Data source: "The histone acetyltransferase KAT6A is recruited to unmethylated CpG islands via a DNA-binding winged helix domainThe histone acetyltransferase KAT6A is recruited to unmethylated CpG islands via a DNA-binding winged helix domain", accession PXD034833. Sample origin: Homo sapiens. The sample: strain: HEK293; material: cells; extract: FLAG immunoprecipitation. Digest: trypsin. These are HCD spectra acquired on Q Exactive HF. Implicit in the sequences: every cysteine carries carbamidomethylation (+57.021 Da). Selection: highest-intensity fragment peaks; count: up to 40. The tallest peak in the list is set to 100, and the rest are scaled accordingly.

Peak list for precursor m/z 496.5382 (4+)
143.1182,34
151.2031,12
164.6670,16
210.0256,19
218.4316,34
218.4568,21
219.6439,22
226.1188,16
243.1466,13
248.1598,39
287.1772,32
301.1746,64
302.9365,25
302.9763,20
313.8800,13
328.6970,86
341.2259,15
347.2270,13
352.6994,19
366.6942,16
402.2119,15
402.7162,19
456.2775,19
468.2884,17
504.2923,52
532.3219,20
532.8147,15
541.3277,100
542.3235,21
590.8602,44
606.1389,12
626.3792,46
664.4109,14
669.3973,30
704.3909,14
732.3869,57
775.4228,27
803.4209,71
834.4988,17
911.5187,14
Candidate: ALRYPMAVGLNKGHKVTK
Chance of being right: 99%
Neutral mass: 1982.124 Da
Order not shown by the fragments: A1-R3, G9-L10, N11-K12, G13-K15, T17-K18
Ions assigned:
143.1182,34 "?"
151.2031,12 "?"
164.6670,16 "?"
210.0256,19 "?"
218.4316,34 "?"
218.4568,21 "?"
219.6439,22 "?"
226.1188,16 "?"
243.1466,13 "internal NK"
248.1598,39 "y(2)"
287.1772,32 "?"
301.1746,64 "b(5)^2"
302.9365,25 "?"
302.9763,20 "?"
313.8800,13 "?"
328.6970,86 "?"
341.2259,15 "b(3)"
347.2270,13 "y(3)"
352.6994,19 "?"
366.6942,16 "b(6)^2"
402.2119,15 "b(7)^2"
402.7162,19 "?"
456.2775,19 "y(8)^2"
468.2884,17 "?"
504.2923,52 "b(4)"
532.3219,20 "y(10)-H2O^2"
532.8147,15 "y(10)-NH3^2"
541.3277,100 "y(10)^2"
542.3235,21 "?"
590.8602,44 "y(11)^2"
606.1389,12 "?"
626.3792,46 "y(12)^2"
664.4109,14 "?"
669.3973,30 "y(6)"
704.3909,14 "a(6)"
732.3869,57 "b(6)"
775.4228,27 "a(7)"
803.4209,71 "b(7)"
834.4988,17 "?"
911.5187,14 "?"